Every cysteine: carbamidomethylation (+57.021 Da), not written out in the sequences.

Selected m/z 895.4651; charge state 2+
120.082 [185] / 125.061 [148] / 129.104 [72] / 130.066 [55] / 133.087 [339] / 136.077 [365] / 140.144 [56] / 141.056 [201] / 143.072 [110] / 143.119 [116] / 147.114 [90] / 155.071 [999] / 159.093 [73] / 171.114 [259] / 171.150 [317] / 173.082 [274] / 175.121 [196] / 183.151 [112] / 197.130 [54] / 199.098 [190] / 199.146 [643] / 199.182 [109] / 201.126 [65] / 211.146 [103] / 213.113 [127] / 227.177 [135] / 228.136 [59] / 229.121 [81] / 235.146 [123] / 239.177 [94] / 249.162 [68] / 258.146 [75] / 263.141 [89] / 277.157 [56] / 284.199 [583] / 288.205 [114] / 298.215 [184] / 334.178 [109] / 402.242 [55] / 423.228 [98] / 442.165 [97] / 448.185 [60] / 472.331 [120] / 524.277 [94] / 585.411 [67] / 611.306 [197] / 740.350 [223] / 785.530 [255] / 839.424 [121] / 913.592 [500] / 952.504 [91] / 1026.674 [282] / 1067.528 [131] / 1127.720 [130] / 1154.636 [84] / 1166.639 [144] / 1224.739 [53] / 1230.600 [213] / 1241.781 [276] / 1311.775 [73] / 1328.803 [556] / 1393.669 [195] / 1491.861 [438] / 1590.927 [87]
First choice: GLLLYYDLVESTFEK, probability 99%
Modified residues: none | Theoretical neutral mass: 1788.9186 Da | Precursor mass error: -1.6 ppm | Explained intensity: 27% | Cleavages seen: 12 of 14 | From protein: DNA nucleotidylexotransferase (DNTT, P04053) | Stretches of unproven order: G1-L2, F13-E14
Assigned peaks: [(120.08, "F immonium"), (129.10, "y1-H2O+"), (136.08, "Y immonium"), (143.12, "a2+"), (147.11, "y1+"), (171.11, "b2+"), (258.15, "y2-H2O+"), (284.20, "b3+"), (423.23, "y3+"), (442.17, "internal YYD"), (524.28, "y4+"), (611.31, "y5+"), (740.35, "y6+"), (839.42, "y7+"), (952.50, "y8+"), (1067.53, "y9+"), (1230.60, "y10+"), (1393.67, "y11+")]

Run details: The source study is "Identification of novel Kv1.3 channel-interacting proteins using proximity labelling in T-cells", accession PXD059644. Organism of origin: Homo sapiens. Experimental condition: strain: Jurkat clone E6-1; material: cells; medium: RPMI-1640 with 10% FBS. The protease used was trypsin. The mass spectrometer used for acquisition was Q Exactive. Peaks come from MaxQuant's processed lists, in which most multiply charged fragments are given as 1+.